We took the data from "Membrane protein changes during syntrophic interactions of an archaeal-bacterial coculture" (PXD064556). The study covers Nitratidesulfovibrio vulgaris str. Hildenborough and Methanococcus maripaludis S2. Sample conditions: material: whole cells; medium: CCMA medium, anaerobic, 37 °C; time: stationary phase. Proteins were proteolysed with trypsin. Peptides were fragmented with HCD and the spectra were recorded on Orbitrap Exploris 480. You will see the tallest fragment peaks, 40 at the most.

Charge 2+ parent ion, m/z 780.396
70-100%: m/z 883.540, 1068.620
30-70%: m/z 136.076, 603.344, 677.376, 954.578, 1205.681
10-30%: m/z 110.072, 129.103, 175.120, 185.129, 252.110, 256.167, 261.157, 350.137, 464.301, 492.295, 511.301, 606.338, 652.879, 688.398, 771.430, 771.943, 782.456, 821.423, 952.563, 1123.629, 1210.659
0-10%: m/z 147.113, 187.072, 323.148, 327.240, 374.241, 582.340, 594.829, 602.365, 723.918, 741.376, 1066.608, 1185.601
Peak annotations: 110.072 (imm H), 129.103 (y1-H2O), 136.076 (imm Y), 147.113 (y1), 187.072 (b2), 261.157 (y2), 350.137 (b3), 374.241 (y3), 511.301 (y4), 582.340 (y5), 782.456 (y7), 952.563 (y9), 1066.608 (y10), 1123.629 (y11), 1210.659 (y12)
Candidate: DAYSGNGISLAHINK
Est. probability: 0.99
Modified residues: none | Chemical formula: C67H106N20O23 | Explained intensity: 28% | Bonds covered: 11 of 14 | Source protein: Proteasome subunit beta (psmB, Q6LZD4) | Organism: Methanococcus maripaludis | Measured neutral mass: 1558.777 Da
Apparently also in the isolation window: IAAVHNAPAIASGIVR [z=2] - 175.120 (y1), 185.129 (b2), 256.167 (b3), 492.295 (b5), 602.365 (y6), 606.338 (b6), 677.376 (b7), 883.540 (y9), 954.578 (y10), 1068.620 (y11), 1205.681 (y12)